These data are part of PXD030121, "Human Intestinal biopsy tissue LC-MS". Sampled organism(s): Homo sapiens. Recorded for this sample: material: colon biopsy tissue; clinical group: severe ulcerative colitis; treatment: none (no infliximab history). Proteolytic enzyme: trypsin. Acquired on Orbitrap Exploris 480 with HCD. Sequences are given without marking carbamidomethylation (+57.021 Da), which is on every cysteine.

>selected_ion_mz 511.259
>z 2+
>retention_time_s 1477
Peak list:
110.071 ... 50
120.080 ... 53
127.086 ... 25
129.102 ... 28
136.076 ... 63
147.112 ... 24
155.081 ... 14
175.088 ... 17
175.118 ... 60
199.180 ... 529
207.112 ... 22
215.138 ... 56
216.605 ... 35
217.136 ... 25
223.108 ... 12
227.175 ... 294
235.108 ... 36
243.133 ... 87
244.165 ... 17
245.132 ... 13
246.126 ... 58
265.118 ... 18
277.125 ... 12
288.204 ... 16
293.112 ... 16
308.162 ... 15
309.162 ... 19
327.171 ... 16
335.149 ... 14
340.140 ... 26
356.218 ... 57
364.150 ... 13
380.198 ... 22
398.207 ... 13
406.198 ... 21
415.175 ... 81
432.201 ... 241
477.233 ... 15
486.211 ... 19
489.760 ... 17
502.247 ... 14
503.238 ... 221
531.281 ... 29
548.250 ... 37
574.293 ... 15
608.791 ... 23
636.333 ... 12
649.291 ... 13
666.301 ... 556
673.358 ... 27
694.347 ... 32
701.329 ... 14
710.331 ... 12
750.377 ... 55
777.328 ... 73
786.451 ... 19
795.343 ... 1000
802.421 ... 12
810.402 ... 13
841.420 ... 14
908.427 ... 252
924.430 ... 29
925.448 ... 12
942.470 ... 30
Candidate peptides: {"ILEYAPCR": "99%"}
Mods: only the fixed ones | Elemental formula: C45H72N12O13S | Monoisotopic mass: 1020.5063 Da | From protein: Integrin alpha-5 (ITGA5, P08648) | Location: 186-193 | Organism: Homo sapiens | Neutral mass: 1020.503 Da | Order not shown by the fragments: none
Explained peaks:
Y immonium 136.076
y1 175.118
a2 199.180
internal YA-28 207.112
internal LE-28 215.138
b2 227.175
internal YA 235.108
internal LE 243.133
internal EY-28 265.118
internal EY 293.112
y2 335.149
b3 356.218
internal EYA 364.150
internal LEY 406.198
y3-17 415.175
y3 432.201
internal LEYA 477.233
y4-17 486.211
y4 503.238
y5 666.301
y6-18 777.328
y6 795.343
y7 908.427